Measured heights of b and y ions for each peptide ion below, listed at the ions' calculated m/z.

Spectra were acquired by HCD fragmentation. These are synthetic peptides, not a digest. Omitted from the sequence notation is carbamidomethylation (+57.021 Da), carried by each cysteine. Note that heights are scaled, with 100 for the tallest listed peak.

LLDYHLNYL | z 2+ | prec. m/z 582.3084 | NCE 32
1050.526;42 y8
1032.515;28 b8
937.441;85 y7
869.452;92 b7
822.414;20 y6
755.409;51 b6
659.351;40 y5
642.325;100 b5
522.292;4 y4
505.266;4 b4
435.229;5 b7(2+)
342.202;18 b3
295.165;57 y2
227.175;61 b2
132.102;52 y1

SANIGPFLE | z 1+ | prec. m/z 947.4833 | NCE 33
687.346;11 b7
675.371;10 y6
562.287;54 y5
505.266;100 y4
443.225;16 b5
408.213;10 y3
386.203;14 b4
273.119;55 b3
261.145;35 y2
159.076;15 b2

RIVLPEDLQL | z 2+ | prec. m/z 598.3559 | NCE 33
1064.610;5 b9
936.551;23 b8
827.451;1 y7
823.467;100 b7
714.367;3 y6
708.440;10 b6
482.345;40 b4
412.237;3 b7(2+)
369.261;5 b3
354.724;1 b6(2+)
260.160;5 y2
132.102;2 y1

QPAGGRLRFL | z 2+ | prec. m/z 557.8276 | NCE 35
986.589;5 y9
889.537;16 y8
818.500;7 y7
761.478;5 y6
548.355;24 y4
493.798;51 y9(2+)
492.280;100 b9(2+)
435.271;22 y3
418.746;18 b8(2+)
297.156;6 b3
279.170;14 y2
226.119;10 b2
132.102;30 y1

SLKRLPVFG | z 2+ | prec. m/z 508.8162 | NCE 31
816.509;36 y7
794.525;74 b7
695.456;4 b6
688.414;14 y6
598.404;24 b5
485.319;14 b4
471.300;66 b8(2+)
465.300;8 y8(2+)
419.229;12 y4
408.758;26 y7(2+)
397.766;84 b7(2+)
348.232;10 b6(2+)
299.705;4 b5(2+)
223.108;100 y2
201.123;28 b2

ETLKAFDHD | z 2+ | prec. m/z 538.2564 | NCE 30
845.415;12 y7
805.409;8 b7
732.331;18 y6
690.382;3 b6
604.236;35 y5
533.199;9 y4
473.735;15 y8(2+)
471.738;13 b8(2+)
423.211;12 y7(2+)
403.208;5 b7(2+)
386.131;6 y3
366.669;9 y6(2+)
344.182;7 b3
271.104;23 y2
231.098;27 b2
134.045;100 y1

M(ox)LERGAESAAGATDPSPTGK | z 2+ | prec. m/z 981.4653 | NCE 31
1560.696;7 b16
1416.660;2 y16
1376.611;45 b14
1261.584;3 b13
1160.536;5 b12
1159.559;2 y13
1032.478;3 b10
1001.490;2 y11
930.453;4 y10
890.404;2 b8
803.372;4 b7
802.394;3 y8
786.884;2 y17(2+)
701.346;4 y7
586.320;100 y6
489.267;6 y5
402.235;49 y4
305.182;2 y3
204.134;8 y2

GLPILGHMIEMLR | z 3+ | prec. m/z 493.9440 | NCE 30
1099.575;10 y9
986.491;16 y8
929.470;6 y7
792.411;26 y6
661.370;33 y5
655.360;69 y11(2+)
606.833;44 y10(2+)
550.291;100 y9(2+)
548.286;37 y4
493.749;26 y8(2+)
465.238;29 y7(2+)
419.243;11 y3
396.709;3 y6(2+)
381.250;6 b4
288.203;3 y2
268.166;3 b3
175.119;7 y1
171.113;13 b2

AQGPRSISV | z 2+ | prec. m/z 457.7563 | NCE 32
843.468;1 y8
797.426;11 b8
715.410;100 y7
710.394;15 b7
658.388;10 y6
597.310;9 b6
422.238;3 y8(2+)
257.124;4 b3
205.118;36 y2
200.103;18 b2
118.086;18 y1

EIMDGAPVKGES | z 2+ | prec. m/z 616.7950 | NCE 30
1127.540;1 b11
990.456;20 y10
859.416;19 y9
744.389;16 y8
687.367;5 y7
616.330;100 y6
519.277;1 y5
420.209;20 y4
374.174;2 b3
308.669;2 y6(2+)
243.134;22 b2
106.050;4 y1